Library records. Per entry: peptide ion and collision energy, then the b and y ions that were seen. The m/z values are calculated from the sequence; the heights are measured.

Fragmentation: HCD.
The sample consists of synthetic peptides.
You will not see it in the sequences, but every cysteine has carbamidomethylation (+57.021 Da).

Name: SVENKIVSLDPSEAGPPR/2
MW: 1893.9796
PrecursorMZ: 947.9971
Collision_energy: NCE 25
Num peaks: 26
187.108 6 b2
316.150 6 b3
369.224 6 y3
426.246 7 y4
430.193 11 b4
497.283 11 y5
558.288 23 b5
671.372 57 b6
713.358 2 y7
733.404 10 y14^2+
770.441 42 b7
790.426 16 y15^2+
810.410 100 y8
854.947 12 y16^2+
857.473 9 b8
925.437 35 y9
970.557 14 b9
1038.521 15 y10
1085.584 35 b10
1125.553 53 y11
1224.622 52 y12
1337.706 24 y13
1398.711 2 b13
1465.801 2 y14
1469.748 1 b14
1526.770 1 b15

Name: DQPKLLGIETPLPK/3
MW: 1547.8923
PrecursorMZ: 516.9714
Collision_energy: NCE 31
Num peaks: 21
147.113 6 y1
227.655 13 y4^2+
244.093 73 b2
244.166 91 y2
278.179 7 y5^2+
357.250 6 y3
399.242 5 y7^2+
454.302 52 y4
469.241 3 b4
555.350 49 y5
582.325 18 b5
604.884 7 y11^2+
653.411 100 y12^2+
684.393 79 y6
695.409 6 b6
752.430 35 b7
797.477 11 y7
854.498 42 y8
865.514 5 b8
967.582 18 y9
1080.666 22 y10

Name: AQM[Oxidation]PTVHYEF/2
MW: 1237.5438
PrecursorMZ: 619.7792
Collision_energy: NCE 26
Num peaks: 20
166.086 7 y1
200.103 66 b2
295.129 2 y2
347.138 30 b3
391.187 1 b7^2+
446.714 2 y7^2+
458.192 3 y3
472.718 1 b8^2+
520.231 29 y8^2+
537.240 11 b9^2+
584.261 6 y9^2+
595.251 16 y4
644.307 2 b6
694.320 4 y5
781.366 4 b7
795.367 4 y6
892.420 100 y7
944.429 3 b8
1039.455 55 y8
1073.472 3 b9

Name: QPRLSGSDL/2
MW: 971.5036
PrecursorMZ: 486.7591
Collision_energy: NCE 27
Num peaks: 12
132.102 100 y1
247.129 73 y2
334.161 2 y3
363.698 5 b7^2+
421.212 82 b8^2+
495.304 2 b4
582.336 7 b5
639.357 9 b6
726.389 30 b7
747.400 9 y7
841.416 82 b8
844.452 14 y8

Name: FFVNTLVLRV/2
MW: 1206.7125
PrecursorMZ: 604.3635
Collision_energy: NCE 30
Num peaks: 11
118.086 26 y1
274.187 16 y2
295.144 88 b2
387.271 15 y3
394.213 17 b3
486.340 29 y4
599.424 36 y5
700.472 23 y6
814.515 100 y7
913.583 93 y8
1060.651 10 y9

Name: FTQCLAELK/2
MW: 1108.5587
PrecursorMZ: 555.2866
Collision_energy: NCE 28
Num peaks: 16
147.113 17 y1
249.123 45 b2
260.197 36 y2
377.182 5 b3
389.239 17 y3
431.229 33 y7^2+
460.277 33 y4
481.752 35 y8^2+
537.213 5 b4
573.361 26 y5
650.297 2 b5
721.334 2 b6
733.391 85 y6
850.376 4 b7
861.450 100 y7
962.498 39 y8

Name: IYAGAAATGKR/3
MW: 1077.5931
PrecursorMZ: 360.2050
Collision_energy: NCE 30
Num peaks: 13
266.664 26 y5^2+
277.155 4 b2
302.182 29 y6^2+
337.701 42 y7^2+
360.235 11 y3
366.212 9 y8^2+
401.730 58 y9^2+
461.283 5 y4
483.262 16 y10^2+
532.320 100 y5
603.357 99 y6
674.394 69 y7
802.453 37 y9